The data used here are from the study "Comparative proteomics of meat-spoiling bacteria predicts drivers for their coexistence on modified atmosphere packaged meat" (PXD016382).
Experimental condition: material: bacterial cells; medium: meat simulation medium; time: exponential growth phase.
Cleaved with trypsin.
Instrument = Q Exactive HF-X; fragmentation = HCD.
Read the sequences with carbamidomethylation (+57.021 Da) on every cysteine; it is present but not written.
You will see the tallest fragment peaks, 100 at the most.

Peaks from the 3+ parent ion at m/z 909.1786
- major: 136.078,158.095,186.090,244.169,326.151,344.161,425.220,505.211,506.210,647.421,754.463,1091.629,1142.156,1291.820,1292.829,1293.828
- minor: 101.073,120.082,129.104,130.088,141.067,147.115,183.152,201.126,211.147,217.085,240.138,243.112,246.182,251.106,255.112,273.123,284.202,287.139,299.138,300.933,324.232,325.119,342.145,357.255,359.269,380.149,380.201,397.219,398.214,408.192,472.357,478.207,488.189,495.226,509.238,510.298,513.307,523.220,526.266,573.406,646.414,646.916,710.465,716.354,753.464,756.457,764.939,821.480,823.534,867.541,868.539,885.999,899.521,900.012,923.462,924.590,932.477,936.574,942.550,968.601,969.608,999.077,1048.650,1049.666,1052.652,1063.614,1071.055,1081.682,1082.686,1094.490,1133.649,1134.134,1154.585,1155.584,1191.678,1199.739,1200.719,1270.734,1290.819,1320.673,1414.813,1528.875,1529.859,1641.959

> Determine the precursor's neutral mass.
The expression (m/z − 1.00728) × 3 evaluates to 2724.514 Da.

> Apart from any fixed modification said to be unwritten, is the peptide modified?
No modification to report.

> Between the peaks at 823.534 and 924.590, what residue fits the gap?
gap=101.056; residue=threonine (T); residue mass=101.048

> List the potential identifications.
#1 NAGTVTGQLLELNSQFQTIHTILVK: 99%

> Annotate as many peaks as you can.
101.073  imm(Q)
120.082  imm(F)
129.104  y1-H2O
130.088  y1-NH3
147.115  y1
158.095  a2
186.090  b2
243.112  b3
246.182  y2
287.139  int. TGQ
326.151  b4-H2O
344.161  b4
359.269  y3
425.220  b5-H2O
472.357  y4
526.266  b6-H2O
573.406  y5
710.465  y6
764.939  y13²⁺
821.480  y14²⁺
823.534  y7
885.999  y15²⁺
924.590  y8
942.550  y16²⁺
999.077  y17²⁺
1052.652  y9
1091.629  y19²⁺
1133.649  y20-NH3²⁺
1142.156  y20²⁺
1191.678  y21²⁺
1199.739  y10
1270.734  y23²⁺
1414.813  y12
1528.875  y13
1641.959  y14

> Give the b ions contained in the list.
b2, b3 and b4.

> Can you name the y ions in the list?
y1, y2, y3, y4, y5, y6, y7, y8, y9, y10, y12, y13, y14, y15, y16, y17, y19, y20, y21 and y23.

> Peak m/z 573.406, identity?
At m/z 573.406 the ion is y5, which denotes the last 5 residues (TILVK), charge 1+.